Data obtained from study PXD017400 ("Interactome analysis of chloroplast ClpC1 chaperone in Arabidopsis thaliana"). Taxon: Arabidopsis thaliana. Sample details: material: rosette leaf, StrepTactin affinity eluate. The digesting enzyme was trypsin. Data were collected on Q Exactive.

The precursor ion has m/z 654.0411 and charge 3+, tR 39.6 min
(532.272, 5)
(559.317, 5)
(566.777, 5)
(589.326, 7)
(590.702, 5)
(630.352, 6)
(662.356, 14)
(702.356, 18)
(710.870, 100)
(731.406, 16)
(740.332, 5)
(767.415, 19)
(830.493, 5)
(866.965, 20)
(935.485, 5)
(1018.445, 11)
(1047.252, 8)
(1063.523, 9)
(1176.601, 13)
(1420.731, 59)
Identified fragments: y8 = 1063.523, y8²⁺ = 532.272, y9 = 1176.601, y10²⁺ = 662.356, y11 = 1420.731, y11²⁺ = 710.870, y12²⁺ = 767.415, y11-NH3²⁺ = 702.356
Best hit: ILSLLPFLNNQKQFER [probable]
Modified residues: none; Molecular formula: C91H146N24O24; Theoretical neutral mass: 1959.0942 Da; Share of listed intensity explained: 70%; Bond coverage: 5 of 15; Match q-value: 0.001; Source protein: Small ribosomal subunit protein bS18c (rps18, P56807); Location: 71-86; Organism: Arabidopsis thaliana; Precursor neutral mass: 1959.101 Da; Order taken from the database: I1-L4, N9-R16